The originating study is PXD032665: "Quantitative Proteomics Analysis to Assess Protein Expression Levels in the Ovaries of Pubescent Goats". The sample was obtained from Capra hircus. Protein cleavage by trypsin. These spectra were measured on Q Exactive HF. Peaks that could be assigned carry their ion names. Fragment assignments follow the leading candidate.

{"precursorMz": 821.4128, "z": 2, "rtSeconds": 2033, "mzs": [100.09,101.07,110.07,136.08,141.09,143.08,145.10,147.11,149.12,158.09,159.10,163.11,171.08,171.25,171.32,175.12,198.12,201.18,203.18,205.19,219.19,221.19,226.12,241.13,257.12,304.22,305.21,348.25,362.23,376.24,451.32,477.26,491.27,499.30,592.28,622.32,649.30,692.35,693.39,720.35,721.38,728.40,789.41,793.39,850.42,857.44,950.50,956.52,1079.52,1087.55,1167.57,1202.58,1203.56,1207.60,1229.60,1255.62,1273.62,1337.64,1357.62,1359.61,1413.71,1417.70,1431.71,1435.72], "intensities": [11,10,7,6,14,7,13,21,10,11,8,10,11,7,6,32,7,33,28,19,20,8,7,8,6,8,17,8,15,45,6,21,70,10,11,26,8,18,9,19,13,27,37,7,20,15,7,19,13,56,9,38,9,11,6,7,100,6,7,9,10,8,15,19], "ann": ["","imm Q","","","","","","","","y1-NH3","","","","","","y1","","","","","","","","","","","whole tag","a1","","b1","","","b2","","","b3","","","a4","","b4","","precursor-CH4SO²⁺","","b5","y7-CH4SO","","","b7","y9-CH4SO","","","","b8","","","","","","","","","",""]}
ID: (+304.21)-ADMVETQQLM(+15.99)R (confidence 99%)
Molecular formula: C60[13C]7H116N19[15N]O23S2
Mass error: -3.6 ppm
Share of listed intensity explained: 36%
Backbone bonds with an ion: 8 of 10
Residues the ladder does not order: T6-Q7, L9-M10